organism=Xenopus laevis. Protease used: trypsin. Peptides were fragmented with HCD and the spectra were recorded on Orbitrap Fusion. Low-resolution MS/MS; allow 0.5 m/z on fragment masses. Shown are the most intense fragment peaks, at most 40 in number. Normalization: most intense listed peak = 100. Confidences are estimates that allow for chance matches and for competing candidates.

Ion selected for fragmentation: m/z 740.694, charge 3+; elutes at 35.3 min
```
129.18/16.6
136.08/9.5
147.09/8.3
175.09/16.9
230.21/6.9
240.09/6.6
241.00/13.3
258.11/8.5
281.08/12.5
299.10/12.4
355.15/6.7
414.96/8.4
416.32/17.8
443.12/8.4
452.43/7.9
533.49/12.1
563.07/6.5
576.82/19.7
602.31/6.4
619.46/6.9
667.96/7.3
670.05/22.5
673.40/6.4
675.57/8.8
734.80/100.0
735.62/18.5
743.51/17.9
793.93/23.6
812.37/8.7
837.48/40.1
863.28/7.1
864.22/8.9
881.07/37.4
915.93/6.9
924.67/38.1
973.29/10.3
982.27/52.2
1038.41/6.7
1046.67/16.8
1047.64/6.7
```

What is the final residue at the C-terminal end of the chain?
Arginine, i.e. R.

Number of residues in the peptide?
19 residues long.

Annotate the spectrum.
y1 at 175.09, a2 at 230.21, b2-H2O at 240.09, b2-NH3 at 241.00, b2 at 258.11, b3-H2O at 355.15, y3 at 416.32, b4-NH3 at 443.12, y9++ at 533.49, y10++ at 576.82, y11++ at 670.05, p-H2O+++ at 734.80, y12++ at 743.51, y13++ at 793.93, y7 at 812.37, y14++ at 837.48, b8-H2O at 864.22, y15++ at 881.07, y16++ at 924.67, y17++ at 982.27, y18++ at 1046.67

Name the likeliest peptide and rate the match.
- QEDSSSTFWSPRPSPDKLR - 99%

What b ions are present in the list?
b2.